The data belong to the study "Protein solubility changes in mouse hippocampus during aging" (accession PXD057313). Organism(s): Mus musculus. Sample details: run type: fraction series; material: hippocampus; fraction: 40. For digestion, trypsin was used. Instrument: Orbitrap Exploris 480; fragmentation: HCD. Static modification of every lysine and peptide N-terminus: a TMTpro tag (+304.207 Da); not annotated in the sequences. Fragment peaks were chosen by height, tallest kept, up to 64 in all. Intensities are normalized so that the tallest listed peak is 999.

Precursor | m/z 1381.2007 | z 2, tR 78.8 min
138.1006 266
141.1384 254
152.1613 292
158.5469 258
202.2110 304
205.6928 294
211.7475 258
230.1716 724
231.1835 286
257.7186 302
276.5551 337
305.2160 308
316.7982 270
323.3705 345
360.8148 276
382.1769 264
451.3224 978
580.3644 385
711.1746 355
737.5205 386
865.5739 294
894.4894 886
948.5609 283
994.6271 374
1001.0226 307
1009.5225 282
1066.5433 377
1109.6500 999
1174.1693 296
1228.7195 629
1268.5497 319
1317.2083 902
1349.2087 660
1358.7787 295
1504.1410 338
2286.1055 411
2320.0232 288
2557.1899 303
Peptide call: KQEDFM(ox)TTM(ox)DANEEK, 0.99
Mods: oxidation on M6 and oxidation on M9
Elemental formula: C98[13C]21H192N22[15N]6O41S2
Calculated mass: 2760.3768 Da
Error: +3.6 ppm
Matched intensity: 36%
Backbone bonds with an ion: 8 of 14
From protein: Spectrin beta chain, non-erythrocytic 1 (Sptbn1, Q62261)
Location: 1210-1224
Species: Mus musculus
Observed mass: 2760.387 Da
Annotated peaks: whole tag 305.2160; y1 451.3224; y2 580.3644; b1 737.5205; b2 865.5739; y5 894.4894; b3 994.6271; y6 1009.5225; b4 1109.6500; precursor-CH4SO++ 1349.2087